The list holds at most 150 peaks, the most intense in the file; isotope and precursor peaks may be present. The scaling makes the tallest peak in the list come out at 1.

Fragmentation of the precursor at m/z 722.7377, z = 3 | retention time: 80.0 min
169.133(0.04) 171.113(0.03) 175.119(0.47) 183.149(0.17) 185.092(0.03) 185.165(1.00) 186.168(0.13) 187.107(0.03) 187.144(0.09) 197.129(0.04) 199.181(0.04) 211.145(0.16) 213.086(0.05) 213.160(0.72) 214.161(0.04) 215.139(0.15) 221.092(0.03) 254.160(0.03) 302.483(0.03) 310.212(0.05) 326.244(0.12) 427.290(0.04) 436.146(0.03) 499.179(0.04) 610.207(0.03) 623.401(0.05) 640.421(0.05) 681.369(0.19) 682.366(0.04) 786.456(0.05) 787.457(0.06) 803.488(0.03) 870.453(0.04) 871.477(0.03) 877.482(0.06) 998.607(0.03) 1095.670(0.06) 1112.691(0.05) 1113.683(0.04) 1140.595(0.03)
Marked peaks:
* 175.119 = y1
* 640.421 = y5
* 803.488 = y6
* 1112.691 = y9
* 870.453 = y15^2
* 213.160 = b2
* 326.244 = b3
* 427.290 = b4
* 623.401 = y5-17
* 786.456 = y6-17
* 998.607 = y8-17
* 1095.670 = y9-17
* 185.165 = a2
* 169.133 = int PV-28
* 183.149 = int PI-28
* 185.092 = int PD-28
* 187.144 = int LT-28
* 197.129 = int PV
* 211.145 = int PI
* 213.086 = int PD
* 215.139 = int LT
* 310.212 = int PIV
* 499.179 = int PDNGD
* 186.168 = a2 isotope
* 214.161 = b2 isotope
Assignment: VILTPDNGDEPIVYPVLRR, fairly high, 90%
Modified residues: none; Formula: C98H160N26O29; Calculated monoisotopic mass: 2165.1845 Da; Precursor error: +3.1 ppm; Explained intensity: 84%; Cleavages seen: 7 of 18; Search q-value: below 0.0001; Stretches of unproven order: V1-I2, P5-E10, P11-V13, P15-R18

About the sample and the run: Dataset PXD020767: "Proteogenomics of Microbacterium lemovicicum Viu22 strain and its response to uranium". Organism(s): Microbacterium sp. LEw-1055. The enzyme used for digestion was trypsin. The instrument used was Q Exactive HF.